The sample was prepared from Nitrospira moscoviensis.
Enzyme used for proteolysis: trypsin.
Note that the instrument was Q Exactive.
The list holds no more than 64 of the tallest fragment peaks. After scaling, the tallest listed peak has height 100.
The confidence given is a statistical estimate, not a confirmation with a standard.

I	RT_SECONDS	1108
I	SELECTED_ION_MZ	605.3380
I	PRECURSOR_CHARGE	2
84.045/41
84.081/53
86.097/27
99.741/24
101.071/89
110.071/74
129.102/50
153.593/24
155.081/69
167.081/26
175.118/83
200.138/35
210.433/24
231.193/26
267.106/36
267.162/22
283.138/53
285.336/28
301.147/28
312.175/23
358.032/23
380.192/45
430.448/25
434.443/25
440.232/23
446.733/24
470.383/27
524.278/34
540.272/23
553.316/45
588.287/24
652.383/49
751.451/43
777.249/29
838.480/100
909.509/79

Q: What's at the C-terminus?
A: R = arginine.

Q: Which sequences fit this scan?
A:
#1 ATQASVVLQHR (firm)

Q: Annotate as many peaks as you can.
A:
y7	838.480
imm(Q)	101.071
y1	175.118
y8	909.509
imm(H)	110.071
b2-H2O	155.081
b3-H2O	283.138
y5	652.383
y4	553.316
y6	751.451
imm(Q-NH3)	84.045
b3	301.147
imm(L/I)	86.097
y2	312.175
y3	440.232
b6-H2O	540.272